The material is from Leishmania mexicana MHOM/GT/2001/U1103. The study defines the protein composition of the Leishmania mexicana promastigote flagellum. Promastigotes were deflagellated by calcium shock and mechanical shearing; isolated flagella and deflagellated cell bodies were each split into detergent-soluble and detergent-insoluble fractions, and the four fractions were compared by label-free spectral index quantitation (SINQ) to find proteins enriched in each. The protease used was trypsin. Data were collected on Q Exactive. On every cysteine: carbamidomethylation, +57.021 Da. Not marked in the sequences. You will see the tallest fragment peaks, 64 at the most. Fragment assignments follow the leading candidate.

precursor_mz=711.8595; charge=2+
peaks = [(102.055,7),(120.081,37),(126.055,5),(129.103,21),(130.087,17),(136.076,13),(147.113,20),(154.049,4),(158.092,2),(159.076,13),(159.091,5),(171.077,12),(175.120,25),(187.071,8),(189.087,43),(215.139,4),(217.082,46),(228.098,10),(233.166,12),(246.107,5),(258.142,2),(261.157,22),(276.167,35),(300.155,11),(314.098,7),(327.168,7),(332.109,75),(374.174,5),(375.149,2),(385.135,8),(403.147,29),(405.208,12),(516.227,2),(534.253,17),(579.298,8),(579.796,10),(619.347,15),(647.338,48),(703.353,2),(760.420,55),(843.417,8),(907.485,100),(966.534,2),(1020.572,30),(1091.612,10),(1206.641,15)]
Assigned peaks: 907.485 is y7 | 332.109 is b3 | 760.420 is y6 | 647.338 is y5 | 217.082 is b2 | 189.087 is a2 | 120.081 is immonium F | 276.167 is y2 | 1020.572 is y8 | 403.147 is b4 | 175.120 is y1 | 534.253 is y4 | 1206.641 is y10 | 159.076 is int(DA-CO) | 405.208 is y3 | 300.155 is int(DAL) | 1091.612 is y9 | 187.071 is int(DA) | 385.135 is b4-H2O | 102.055 is immonium E | 314.098 is b3-H2O | 703.353 is prec-NH3 2+ | 158.092 is y1-NH3 | 375.149 is a4 | 516.227 is b5
First choice: SEDALFILEETR
Chance of being right: 99%
Modified residues: none | Molecular formula: C62H99N15O23 | Mass error: +0.4 ppm | Explained intensity: 76% | Bond coverage: 10 of 11 | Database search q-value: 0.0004 | Neutral mass: 1421.704 Da | Order not shown by the fragments: S1-E2